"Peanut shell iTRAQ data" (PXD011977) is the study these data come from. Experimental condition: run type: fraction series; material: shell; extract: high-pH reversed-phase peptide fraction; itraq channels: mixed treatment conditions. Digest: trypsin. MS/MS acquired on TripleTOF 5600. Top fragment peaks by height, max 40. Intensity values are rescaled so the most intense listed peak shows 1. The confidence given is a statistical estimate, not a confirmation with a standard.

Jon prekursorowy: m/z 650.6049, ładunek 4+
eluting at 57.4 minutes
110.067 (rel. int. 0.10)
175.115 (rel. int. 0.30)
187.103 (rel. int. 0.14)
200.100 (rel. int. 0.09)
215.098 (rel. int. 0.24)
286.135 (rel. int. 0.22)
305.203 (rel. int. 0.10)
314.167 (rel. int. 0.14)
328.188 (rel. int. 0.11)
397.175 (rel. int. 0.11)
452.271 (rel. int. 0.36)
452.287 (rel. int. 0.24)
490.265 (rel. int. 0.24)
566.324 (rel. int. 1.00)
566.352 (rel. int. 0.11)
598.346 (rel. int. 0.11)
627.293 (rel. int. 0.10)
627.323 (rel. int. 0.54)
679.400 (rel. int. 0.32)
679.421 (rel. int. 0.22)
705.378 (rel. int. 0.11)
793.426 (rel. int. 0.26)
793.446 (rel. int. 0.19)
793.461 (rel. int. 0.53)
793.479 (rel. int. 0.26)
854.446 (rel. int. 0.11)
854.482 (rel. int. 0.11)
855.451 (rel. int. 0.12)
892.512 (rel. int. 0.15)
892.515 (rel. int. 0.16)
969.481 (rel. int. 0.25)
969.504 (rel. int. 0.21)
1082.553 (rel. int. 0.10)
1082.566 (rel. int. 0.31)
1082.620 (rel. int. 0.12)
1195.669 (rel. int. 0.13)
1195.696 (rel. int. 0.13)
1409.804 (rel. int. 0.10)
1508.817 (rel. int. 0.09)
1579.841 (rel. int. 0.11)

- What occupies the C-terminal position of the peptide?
  Arginine [R].

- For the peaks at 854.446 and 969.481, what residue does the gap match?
  The spacing comes out at 115.035. That corresponds to aspartate (D), residue mass 115.027.

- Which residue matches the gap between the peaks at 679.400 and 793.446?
  The observed gap, 114.046, agrees with the residue mass of asparagine (N), 114.043.

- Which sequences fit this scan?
  1) [iTRAQ8plex]-FNLNVQAVDVLLDNIHSIDR (99%)

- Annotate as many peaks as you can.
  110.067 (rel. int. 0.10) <?>
175.115 (rel. int. 0.30) <?>
187.103 (rel. int. 0.14) <?>
200.100 (rel. int. 0.09) <?>
215.098 (rel. int. 0.24) <?>
286.135 (rel. int. 0.22) <?>
305.203 (rel. int. 0.10) <?>
314.167 (rel. int. 0.14) <y5^2>
328.188 (rel. int. 0.11) <int(DVL)>
397.175 (rel. int. 0.11) <?>
452.271 (rel. int. 0.36) <?>
452.287 (rel. int. 0.24) <b1>
490.265 (rel. int. 0.24) <y4>
566.324 (rel. int. 1.00) <b2>
566.352 (rel. int. 0.11) <?>
598.346 (rel. int. 0.11) <?>
627.293 (rel. int. 0.10) <?>
627.323 (rel. int. 0.54) <y5>
679.400 (rel. int. 0.32) <b3>
679.421 (rel. int. 0.22) <?>
705.378 (rel. int. 0.11) <y12^2>
793.426 (rel. int. 0.26) <?>
793.446 (rel. int. 0.19) <b4>
793.461 (rel. int. 0.53) <?>
793.479 (rel. int. 0.26) <?>
854.446 (rel. int. 0.11) <y7>
854.482 (rel. int. 0.11) <?>
855.451 (rel. int. 0.12) <?>
892.512 (rel. int. 0.15) <?>
892.515 (rel. int. 0.16) <b5>
969.481 (rel. int. 0.25) <y8>
969.504 (rel. int. 0.21) <?>
1082.553 (rel. int. 0.10) <y9>
1082.566 (rel. int. 0.31) <?>
1082.620 (rel. int. 0.12) <?>
1195.669 (rel. int. 0.13) <?>
1195.696 (rel. int. 0.13) <?>
1409.804 (rel. int. 0.10) <?>
1508.817 (rel. int. 0.09) <y13>
1579.841 (rel. int. 0.11) <y14>